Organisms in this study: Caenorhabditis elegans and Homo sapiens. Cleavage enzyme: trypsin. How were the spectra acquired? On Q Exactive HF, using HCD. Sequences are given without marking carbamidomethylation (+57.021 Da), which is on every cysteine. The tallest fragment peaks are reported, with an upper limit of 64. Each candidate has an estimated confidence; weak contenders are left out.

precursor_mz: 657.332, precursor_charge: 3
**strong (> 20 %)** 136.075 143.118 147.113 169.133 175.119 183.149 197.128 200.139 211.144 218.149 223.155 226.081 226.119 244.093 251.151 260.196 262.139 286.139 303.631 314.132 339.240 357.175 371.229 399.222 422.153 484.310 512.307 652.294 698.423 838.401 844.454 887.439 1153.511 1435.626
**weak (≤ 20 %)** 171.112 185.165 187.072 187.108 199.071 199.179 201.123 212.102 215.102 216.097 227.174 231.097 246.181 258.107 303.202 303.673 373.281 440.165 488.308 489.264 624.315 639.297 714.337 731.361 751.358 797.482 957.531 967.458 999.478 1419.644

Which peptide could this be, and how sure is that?
VPPIKPNAGEESVM(diox)NLDK 0.90

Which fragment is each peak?
y1 147.11 | a2 169.13 | y13 1435.63 | b2 197.13 | y10 1153.51 | y7 838.40 | y16++ 887.44 | int PIK 339.24 | y2 262.14 | y5 652.29 | y4 489.26 | y6 751.36 | y8 967.46 | y17+++ 624.32 | int AGE 258.11